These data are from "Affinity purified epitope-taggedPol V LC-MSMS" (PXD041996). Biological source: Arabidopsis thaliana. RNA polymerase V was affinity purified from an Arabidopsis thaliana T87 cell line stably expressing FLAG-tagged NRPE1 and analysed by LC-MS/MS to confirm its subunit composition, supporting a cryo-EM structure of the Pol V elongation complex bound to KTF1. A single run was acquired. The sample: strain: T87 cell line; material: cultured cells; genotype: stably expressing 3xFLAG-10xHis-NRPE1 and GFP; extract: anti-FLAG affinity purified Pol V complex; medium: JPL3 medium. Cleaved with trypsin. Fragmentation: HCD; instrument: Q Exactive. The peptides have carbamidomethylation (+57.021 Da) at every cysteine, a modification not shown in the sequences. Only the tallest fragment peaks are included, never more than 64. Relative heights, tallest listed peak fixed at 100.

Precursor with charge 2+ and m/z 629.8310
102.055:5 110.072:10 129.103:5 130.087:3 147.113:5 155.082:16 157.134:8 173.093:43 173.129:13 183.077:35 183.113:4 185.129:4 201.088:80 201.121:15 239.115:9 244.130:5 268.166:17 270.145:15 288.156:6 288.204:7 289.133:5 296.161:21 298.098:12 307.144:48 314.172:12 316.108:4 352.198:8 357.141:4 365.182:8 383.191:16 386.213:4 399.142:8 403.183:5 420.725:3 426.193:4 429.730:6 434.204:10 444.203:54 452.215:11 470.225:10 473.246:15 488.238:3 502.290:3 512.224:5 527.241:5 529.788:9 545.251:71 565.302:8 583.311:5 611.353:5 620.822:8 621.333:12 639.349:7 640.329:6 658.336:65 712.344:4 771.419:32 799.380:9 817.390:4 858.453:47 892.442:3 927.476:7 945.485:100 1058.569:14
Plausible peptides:
* EAISSIITHCK	0.99
Molecular formula: C53H91N15O18S
Mass error: +6.9 ppm
Share of listed intensity explained: 82%
Cleavages seen: 10 of 10
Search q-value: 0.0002
Source protein: Large ribosomal subunit protein uL1x (RPL10AC, P59231)
Residues: 11-21
Protein's organism: Arabidopsis thaliana
Measured neutral mass: 1257.647 Da
Stretches of unproven order: none
Peaks accounted for:
102.055 5 a1
110.072 10 immonium H
129.103 5 y1-H2O
130.087 3 y1-NH3
147.113 5 y1
155.082 16 unknown
157.134 8 int. AI-CO
173.093 43 a2
173.129 13 unknown
183.077 35 b2-H2O
183.113 4 unknown
185.129 4 int. AI
201.088 80 b2
201.121 15 unknown
239.115 9 int. TH
244.130 5 unknown
268.166 17 unknown
270.145 15 int. ISS-H2O
288.156 6 int. ISS
288.204 7 unknown
289.133 5 y2-H2O
296.161 21 b3-H2O
298.098 12 int. HC
307.144 48 y2
314.172 12 b3
316.108 4 unknown
352.198 8 int. ITH
357.141 4 unknown
365.182 8 unknown
383.191 16 b4-H2O
386.213 4 y6²⁺
399.142 8 unknown
403.183 5 unknown
420.725 3 y7-H2O²⁺
426.193 4 y3-H2O
429.730 6 y7²⁺
434.204 10 unknown
444.203 54 y3
452.215 11 unknown
470.225 10 b5-H2O
473.246 15 y8²⁺
488.238 3 b5
502.290 3 unknown
512.224 5 unknown
527.241 5 y4-H2O
529.788 9 y9²⁺
545.251 71 y4
565.302 8 y10²⁺
583.311 5 b6-H2O
611.353 5 unknown
620.822 8 p-H2O²⁺
621.333 12 unknown
639.349 7 unknown
640.329 6 y5-H2O
658.336 65 y5
712.344 4 unknown
771.419 32 y6
799.380 9 unknown
817.390 4 unknown
858.453 47 y7
892.442 3 unknown
927.476 7 y8-H2O
945.485 100 y8
1058.569 14 y9